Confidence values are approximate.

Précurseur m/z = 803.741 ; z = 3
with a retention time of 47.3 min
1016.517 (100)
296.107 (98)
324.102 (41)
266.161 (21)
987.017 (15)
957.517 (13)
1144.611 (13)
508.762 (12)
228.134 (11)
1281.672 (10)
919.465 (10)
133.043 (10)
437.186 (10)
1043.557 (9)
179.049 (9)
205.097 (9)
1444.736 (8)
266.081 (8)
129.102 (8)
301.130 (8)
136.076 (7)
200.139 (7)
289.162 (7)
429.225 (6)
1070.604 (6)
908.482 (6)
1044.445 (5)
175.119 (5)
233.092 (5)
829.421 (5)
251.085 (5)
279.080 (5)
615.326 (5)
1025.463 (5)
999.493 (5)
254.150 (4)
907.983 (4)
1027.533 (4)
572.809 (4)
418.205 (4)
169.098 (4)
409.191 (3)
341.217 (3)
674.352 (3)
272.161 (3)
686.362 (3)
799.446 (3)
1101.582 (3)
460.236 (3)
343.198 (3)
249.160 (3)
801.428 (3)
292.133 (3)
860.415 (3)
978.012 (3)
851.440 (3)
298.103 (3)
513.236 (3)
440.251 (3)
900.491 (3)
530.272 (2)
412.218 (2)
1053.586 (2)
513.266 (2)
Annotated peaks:
175.119 → y1 +R
289.162 → y3 +GG
418.205 → y4 +E
919.465 → y9
460.236 → y9 2+
1016.517 → y10 +P
508.762 → y10 2+
1144.611 → y11 +K
572.809 → y11 2+
1281.672 → y12 +H
1444.736 → y13 +Y
851.440 → y16 2+ +ASV
907.983 → y17 2+ +L
987.017 → y19 2+ +GT
1043.557 → y20 2+ +I
324.102 → b2 +C[Carbamidomethyl]Y
437.186 → b3 +I
999.493 → y10-NH3
978.012 → y19-H2O 2+
133.043 → a1
296.107 → a2
409.191 → a3
254.150 → int IGT-H2O
266.161 → int HK
272.161 → int IGT
301.130 → int YH
343.198 → int GTLA
429.225 → int YHK
136.076 → imm. Y
908.482 → y17 2+ isotope
Top candidate: C[Carbamidomethyl]YIGTLASVYHKPPSAFVEGGR (99%)
Elemental formula: C109H165N29O31S | Share of listed intensity explained: 73% | Bonds covered: 12 of 21 | From protein: AP-1 complex subunit beta-1 (AP1B1, Q10567) | Position in protein: 565-586 | Taxon: Homo sapiens | Neutral mass: 2408.201 Da

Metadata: The sample under study is from Homo sapiens. Sample details: clinical group: histologically normal; time: adult; material: monocytes; extract: basic reversed-phase peptide fractionation; method: basic reversed-phase fractionation, LTQ Orbitrap Elite; fraction: 02. Acquired with HCD fragmentation.